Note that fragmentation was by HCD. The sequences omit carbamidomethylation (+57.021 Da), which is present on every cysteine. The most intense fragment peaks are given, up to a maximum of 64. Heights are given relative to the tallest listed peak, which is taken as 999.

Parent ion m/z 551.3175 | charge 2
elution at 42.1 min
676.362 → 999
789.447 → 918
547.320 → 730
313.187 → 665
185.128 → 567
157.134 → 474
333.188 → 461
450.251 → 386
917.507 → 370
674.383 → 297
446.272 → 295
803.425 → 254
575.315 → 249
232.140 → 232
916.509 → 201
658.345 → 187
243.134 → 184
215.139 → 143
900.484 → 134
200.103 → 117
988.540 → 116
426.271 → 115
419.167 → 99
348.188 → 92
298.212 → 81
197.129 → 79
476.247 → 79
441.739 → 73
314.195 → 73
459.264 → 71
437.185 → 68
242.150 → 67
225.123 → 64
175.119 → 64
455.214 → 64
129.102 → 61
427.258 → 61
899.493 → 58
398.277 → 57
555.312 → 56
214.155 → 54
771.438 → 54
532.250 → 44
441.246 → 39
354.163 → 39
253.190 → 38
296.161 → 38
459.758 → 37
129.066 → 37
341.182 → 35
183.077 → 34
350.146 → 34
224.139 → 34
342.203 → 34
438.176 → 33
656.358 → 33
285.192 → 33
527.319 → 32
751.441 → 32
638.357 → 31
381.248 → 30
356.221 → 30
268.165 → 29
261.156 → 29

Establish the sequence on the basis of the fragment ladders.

With a charge of 2+, the precursor at m/z 551.3175 amounts to 1100.620 Da as a neutral molecule.

y fragments, read from the C-terminus, starting with one water and one proton (19.018):
y1 175.119: +156.101 = R
y2 232.140: +57.021 = G
y3 333.188: +101.048 = T
y4 446.272: +113.084 = L/I
y5 547.320: +101.048 = T
y6 676.362: +129.042 = E
y7 789.447: +113.085 = L/I
y8 917.507: +128.060 = Q
y9 988.540: +71.033 = A
Subtracting the last y ion from MH+: 113.09 = L/I

b series, read from the N-terminus, beginning at a proton (1.007):
b2 185.128: +184.121 = a gap consistent with A + L/I
b3 313.187: +128.059 = Q
b4 426.271: +113.084 = L/I
b5 555.312: +129.041 = E
b6 656.358: +101.046 = T

Assigned peptide LAQLETLTGR, theoretical mass 1100.619 Da. The steps do not tell L from I, so the letters chosen there are not shown by the ladders.

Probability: 0.99
What each peak is: 157.134: a2, 175.119: y1, 185.128: b2, 197.129: internal-TL-H2O, 200.103: internal-AQ, 214.155: internal-QL-CO, 215.139: internal-TL, 225.123: internal-LE-H2O, 232.140: y2, 242.150: internal-QL, 243.134: internal-LE, 285.192: a3, 296.161: b3-NH3, 313.187: b3, 333.188: y3, 398.277: a4, 426.271: b4, 446.272: y4, 450.251: y8-H2O(2+), 527.319: a5, 547.320: y5, 555.312: b5, 638.357: b6-H2O, 656.358: b6, 658.345: y6-H2O, 676.362: y6, 751.441: b7-H2O, 771.438: y7-H2O, 789.447: y7, 899.493: y8-H2O, 900.484: y8-NH3, 917.507: y8, 988.540: y9